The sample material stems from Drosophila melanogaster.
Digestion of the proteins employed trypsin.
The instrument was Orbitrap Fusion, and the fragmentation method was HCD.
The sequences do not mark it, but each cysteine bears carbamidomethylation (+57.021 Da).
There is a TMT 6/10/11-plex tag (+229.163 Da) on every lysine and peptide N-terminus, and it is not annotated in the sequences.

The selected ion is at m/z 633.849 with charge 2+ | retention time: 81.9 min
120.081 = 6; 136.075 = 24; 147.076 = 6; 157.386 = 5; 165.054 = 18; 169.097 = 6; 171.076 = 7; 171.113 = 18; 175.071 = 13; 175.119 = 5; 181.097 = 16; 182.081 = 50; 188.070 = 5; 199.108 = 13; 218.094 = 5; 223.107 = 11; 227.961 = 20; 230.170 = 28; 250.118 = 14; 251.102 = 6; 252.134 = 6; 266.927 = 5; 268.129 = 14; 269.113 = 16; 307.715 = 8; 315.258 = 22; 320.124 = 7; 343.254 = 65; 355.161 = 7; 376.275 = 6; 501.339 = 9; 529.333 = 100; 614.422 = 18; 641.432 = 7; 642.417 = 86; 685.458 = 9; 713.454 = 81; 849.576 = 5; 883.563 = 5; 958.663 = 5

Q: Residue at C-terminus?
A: The residue is tyrosine (Y).

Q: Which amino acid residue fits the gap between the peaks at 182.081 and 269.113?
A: The residue mass of serine (S) is 87.032, which matches the gap of 87.032.

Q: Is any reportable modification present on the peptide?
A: No reportable modification.

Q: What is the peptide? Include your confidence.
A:
- IWIAPTSSY | secure, 99%

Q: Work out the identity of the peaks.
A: 182.08 y1 | 269.11 y2 | 343.25 b1 | 529.33 b2 | 642.42 b3 | 713.45 b4 | 251.10 y2-H2O | 315.26 a1 | 501.34 a2 | 614.42 a3 | 685.46 a4 | 147.08 internal SS-CO | 169.10 internal AP | 171.11 internal PT-CO | 175.07 internal SS | 181.10 internal PT-H2O | 199.11 internal PT | 136.08 immonium Y | 230.17 whole tag